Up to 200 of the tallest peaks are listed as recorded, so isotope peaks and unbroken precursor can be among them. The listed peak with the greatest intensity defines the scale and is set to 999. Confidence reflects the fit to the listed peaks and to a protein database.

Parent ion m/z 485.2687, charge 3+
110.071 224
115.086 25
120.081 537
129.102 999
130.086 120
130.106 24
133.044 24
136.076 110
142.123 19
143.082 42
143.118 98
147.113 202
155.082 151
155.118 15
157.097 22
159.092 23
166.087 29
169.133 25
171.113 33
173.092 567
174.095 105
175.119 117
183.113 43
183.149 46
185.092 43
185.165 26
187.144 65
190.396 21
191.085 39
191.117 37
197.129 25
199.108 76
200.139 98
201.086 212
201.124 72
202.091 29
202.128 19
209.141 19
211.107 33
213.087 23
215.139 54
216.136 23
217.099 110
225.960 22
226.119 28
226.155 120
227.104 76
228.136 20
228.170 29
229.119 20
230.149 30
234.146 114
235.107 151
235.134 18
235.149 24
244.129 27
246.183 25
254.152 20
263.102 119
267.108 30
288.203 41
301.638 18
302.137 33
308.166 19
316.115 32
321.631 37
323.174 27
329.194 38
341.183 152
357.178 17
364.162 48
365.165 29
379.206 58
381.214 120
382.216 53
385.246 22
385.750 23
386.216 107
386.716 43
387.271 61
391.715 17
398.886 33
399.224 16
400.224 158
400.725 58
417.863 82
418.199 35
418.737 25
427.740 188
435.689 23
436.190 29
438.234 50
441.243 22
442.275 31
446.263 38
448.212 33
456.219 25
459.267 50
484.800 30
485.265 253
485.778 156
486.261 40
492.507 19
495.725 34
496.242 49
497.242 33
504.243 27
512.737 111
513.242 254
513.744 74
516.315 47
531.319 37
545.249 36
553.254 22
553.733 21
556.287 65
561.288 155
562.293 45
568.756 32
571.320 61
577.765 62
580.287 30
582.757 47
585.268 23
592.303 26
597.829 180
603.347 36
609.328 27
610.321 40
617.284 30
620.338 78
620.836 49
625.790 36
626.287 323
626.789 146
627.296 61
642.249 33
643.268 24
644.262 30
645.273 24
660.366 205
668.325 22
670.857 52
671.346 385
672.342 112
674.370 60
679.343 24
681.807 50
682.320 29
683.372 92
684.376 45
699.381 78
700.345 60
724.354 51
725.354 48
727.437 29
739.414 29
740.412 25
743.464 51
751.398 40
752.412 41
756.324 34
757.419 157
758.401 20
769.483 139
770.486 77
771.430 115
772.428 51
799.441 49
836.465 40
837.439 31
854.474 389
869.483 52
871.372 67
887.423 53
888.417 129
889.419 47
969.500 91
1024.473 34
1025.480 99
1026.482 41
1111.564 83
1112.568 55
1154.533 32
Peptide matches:
#1 LTKPENPLDEAVK, good
PTMs: none; Elemental formula: C64H108N16O22; Mass error: +1.3 ppm; Cleavages seen: 9 of 12; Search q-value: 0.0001; Precursor neutral mass: 1452.784 Da; Residues the ladder does not order: P4-N6, E10-A11
What each peak is: 129.10 y1-H2O | 130.09 y1-NH3 | 130.11 y1-H2O isotope | 147.11 y1 | 187.14 a2 | 197.13 b2-H2O | 215.14 b2 | 228.17 y2-H2O | 246.18 y2 | 386.22 y7^2+ | 386.72 y7^2+ isotope | 446.26 y4 | 485.27 precursor^3+ | 556.29 y10^2+ | 561.29 y5 | 562.29 y5 isotope | 620.34 y11^2+ | 620.84 y11^2+ isotope | 670.86 y12^2+ | 674.37 y6 | 683.37 b6 | 684.38 b6 isotope | 771.43 y7 | 772.43 y7 isotope | 1111.56 y10 | 1112.57 y10 isotope
Apparently also in the isolation window: FDPKDPPGSEVIR, 3+, precursor 486.25. Ions: 175.12 y1 | 263.10 b2 | 288.20 y2 | 387.27 y3 | 516.32 y4 | 603.35 y5 | 660.37 y6 | 757.42 y7 | 854.47 y8 | 969.50 y9

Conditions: The material is from Scophthalmus maximus. Proteins were cut into peptides with trypsin. Setup: Q Exactive HF, HCD.